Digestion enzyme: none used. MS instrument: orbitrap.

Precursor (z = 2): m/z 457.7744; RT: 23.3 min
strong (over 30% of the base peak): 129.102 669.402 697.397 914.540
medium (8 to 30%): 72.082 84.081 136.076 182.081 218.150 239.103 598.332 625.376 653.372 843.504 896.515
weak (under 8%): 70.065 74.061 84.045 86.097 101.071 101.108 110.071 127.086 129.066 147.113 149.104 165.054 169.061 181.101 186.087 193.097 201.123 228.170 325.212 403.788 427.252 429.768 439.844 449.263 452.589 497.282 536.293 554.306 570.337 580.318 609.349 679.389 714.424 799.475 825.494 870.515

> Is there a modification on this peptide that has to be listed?
None.

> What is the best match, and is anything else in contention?
TPRAATVKA (prob. 0.99)

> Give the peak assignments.
697.397  b(7)
914.540  prec
669.402  a(7)
598.332  b(6)
218.150  y(2)
84.081  immonium K-NH3
72.082  immonium V
580.318  b(6)-H2O
70.065  immonium P
201.123  y(2)-NH3
679.389  b(7)-H2O
825.494  b(8)
497.282  b(5)
449.263  prec-NH3 2+
570.337  a(6)
101.108  immonium K
74.061  a(1)

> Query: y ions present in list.
y2.